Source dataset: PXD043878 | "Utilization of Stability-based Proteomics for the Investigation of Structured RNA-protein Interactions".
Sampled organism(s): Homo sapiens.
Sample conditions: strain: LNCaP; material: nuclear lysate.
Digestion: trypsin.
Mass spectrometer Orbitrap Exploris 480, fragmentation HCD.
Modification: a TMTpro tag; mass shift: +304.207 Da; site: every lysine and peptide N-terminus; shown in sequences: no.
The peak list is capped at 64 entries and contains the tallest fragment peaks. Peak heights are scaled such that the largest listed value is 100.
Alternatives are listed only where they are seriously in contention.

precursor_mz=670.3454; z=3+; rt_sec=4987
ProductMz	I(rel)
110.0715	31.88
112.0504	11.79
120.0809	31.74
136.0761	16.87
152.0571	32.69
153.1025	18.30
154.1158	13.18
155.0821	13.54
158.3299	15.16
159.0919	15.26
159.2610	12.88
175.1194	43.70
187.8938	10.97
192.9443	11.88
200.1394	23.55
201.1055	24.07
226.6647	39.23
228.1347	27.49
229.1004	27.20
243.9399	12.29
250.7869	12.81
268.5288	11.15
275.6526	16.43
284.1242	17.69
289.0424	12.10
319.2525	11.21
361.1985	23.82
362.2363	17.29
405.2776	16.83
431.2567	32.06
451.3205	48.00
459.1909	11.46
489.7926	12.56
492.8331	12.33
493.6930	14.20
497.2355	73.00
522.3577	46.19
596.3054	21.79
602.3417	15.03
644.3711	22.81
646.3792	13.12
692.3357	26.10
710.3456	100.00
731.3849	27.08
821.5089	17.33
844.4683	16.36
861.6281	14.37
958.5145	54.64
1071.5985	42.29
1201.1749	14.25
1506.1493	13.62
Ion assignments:
m/z 175.1194: y1
m/z 361.1985: y2
m/z 602.3417: y4
m/z 731.3849: y5
m/z 844.4683: y6
m/z 958.5145: y7
m/z 1071.5985: y8
m/z 362.2363: b1
m/z 497.2355: b2
m/z 596.3054: b3
m/z 710.3456: b4
m/z 692.3357: b4-H2O
m/z 159.0919: imm W
Top candidate: GC[Dioxidation]VNPMINIEQLWR, 90%
Formula: C81[13C]7H142N22[15N]2O25S2 | Calculated mass: 2008.0195 Da | Mass error: -2.5 ppm | Cleavages seen: 11 of 13 | Source protein: Cleavage stimulation factor subunit 3 (CSTF3, Q12996) | Species: Homo sapiens | Precursor neutral mass: 2008.014 Da